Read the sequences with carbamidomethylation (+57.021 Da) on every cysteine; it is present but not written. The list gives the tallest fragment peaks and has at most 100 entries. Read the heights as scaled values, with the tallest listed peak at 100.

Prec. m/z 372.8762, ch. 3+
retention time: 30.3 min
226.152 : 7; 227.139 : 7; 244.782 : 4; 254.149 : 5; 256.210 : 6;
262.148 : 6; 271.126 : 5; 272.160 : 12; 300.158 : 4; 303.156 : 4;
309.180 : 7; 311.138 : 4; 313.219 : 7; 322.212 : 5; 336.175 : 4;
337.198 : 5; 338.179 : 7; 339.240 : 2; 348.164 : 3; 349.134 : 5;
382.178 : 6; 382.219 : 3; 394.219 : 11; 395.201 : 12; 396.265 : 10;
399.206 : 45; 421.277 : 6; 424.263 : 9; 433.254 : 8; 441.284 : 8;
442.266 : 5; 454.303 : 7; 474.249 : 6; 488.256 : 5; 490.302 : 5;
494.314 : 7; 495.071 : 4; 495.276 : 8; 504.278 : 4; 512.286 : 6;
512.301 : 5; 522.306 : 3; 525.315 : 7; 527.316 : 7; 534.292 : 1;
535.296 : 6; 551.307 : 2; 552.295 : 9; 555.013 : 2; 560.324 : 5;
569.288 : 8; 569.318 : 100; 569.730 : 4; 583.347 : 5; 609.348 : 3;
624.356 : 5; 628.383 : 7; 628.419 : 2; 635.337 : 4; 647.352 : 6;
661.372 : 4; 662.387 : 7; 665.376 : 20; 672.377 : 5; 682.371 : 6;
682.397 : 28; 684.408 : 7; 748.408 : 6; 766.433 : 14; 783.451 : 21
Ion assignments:
ion	m/z
y2 +SR	262.148
y3 +H	399.206
y4 +I	512.301
y5 +G	569.318
y6 +L	682.397
y7 +T	783.451
y3-NH3	382.178
y4-NH3	495.276
y5-H2O	551.307
y5-NH3	552.295
y6-NH3	665.376
y7-NH3	766.433
int GLT-H2O	254.149
int GLT	272.160
int GIHS	395.201
Matches: {"YGLTLGIHSR": "very high"}
Mods: none | Chemical formula: C50H81N15O14 | Precursor error: -1.8 ppm | Intensity explained: 50% | Bonds covered: 6 of 9 | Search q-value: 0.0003 | Observed mass: 1115.607 Da | Order not fixed by the main ion series: Y1-L3, S9-R10

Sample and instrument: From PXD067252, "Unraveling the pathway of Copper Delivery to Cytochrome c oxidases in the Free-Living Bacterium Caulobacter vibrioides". The biological material was derived from Caulobacter vibrioides NA1000. Experimental condition: strain: NA1000; material: whole cells. Cleaved with trypsin. Mass spectrometer used: timsTOF Pro.